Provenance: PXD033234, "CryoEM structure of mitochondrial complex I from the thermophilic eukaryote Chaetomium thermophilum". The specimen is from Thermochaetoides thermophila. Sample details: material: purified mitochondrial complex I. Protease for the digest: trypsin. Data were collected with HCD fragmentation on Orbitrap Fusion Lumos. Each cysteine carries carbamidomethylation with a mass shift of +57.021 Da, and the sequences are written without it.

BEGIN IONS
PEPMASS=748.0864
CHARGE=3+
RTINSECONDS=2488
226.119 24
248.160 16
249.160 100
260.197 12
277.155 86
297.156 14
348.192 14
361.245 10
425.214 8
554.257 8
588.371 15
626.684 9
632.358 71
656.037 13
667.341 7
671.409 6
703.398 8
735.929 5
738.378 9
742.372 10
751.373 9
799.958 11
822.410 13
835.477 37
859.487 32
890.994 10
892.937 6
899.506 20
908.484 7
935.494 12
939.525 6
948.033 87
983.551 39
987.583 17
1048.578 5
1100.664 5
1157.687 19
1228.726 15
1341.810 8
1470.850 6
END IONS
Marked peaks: 248.160 [y2]; 361.245 [y3]; 588.371 [y5]; 703.398 [y6]; 859.487 [y8]; 987.583 [y9]; 1100.664 [y10]; 1157.687 [y11]; 1228.726 [y12]; 1341.810 [y13]; 671.409 [y13^2+]; 1470.850 [y14]; 735.929 [y14^2+]; 799.958 [y15^2+]; 835.477 [y16^2+]; 899.506 [y17^2+]; 948.033 [y18^2+]; 632.358 [y18^3+]; 983.551 [y19^2+]; 656.037 [y19^3+]; 277.155 [b2]; 348.192 [b3]; 1048.578 [b20^2+]; 890.994 [y17-17^2+]; 939.525 [y18-17^2+]; 249.160 [a2]; 226.119 [int(PQ)]; 297.156 [int(APQ)]; 425.214 [int(PQAQ)]; 554.257 [int(PQAQE)]; 667.341 [int(PQAQEL)]
Match: YLAPQAQELAGLKGVDVQLTK
Confidence: confident
Chemical formula: C101H168N26O31 | Theoretical neutral mass: 2241.2369 Da | Share of listed intensity explained: 89% | Bond coverage: 17 of 20 | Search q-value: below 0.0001 | From protein: Lon protease homolog, mitochondrial (PIM1, G0S8D7) | Position in protein: 756-776 | Neutral mass: 2241.237 Da